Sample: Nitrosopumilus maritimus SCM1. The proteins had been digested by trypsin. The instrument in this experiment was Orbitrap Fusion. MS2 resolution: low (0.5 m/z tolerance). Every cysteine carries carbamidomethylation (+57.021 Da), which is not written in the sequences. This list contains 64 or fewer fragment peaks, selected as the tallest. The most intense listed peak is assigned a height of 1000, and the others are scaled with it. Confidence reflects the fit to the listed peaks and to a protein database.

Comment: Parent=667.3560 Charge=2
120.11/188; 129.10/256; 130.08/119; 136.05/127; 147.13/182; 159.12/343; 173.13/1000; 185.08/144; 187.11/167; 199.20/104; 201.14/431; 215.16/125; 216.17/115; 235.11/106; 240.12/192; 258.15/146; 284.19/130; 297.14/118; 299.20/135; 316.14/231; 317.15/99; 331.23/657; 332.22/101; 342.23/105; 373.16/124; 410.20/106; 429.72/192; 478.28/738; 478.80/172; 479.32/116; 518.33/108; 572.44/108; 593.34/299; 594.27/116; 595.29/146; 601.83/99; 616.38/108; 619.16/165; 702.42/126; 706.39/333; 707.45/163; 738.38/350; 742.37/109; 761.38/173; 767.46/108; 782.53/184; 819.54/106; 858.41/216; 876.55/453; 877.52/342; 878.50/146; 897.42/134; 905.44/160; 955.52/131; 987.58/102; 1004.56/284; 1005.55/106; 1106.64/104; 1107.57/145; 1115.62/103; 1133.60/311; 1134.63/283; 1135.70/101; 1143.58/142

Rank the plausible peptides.
SIEQGLLDFPSK 99%

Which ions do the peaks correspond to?
147.13 is y1, 331.23 is y3, 478.28 is y4, 593.34 is y5, 706.39 is y6, 819.54 is y7, 876.55 is y8, 1004.56 is y9, 1133.60 is y10, 201.14 is b2, 129.10 is y1-18, 1115.62 is y10-18, 173.13 is a2, 120.11 is Imm-F, 594.27 is y5 isotope, 707.45 is y6 isotope, 1005.55 is y9 isotope, 1134.63 is y10 isotope

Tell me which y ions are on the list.
y1, y3, y4, y5, y6, y7, y8, y9 and y10.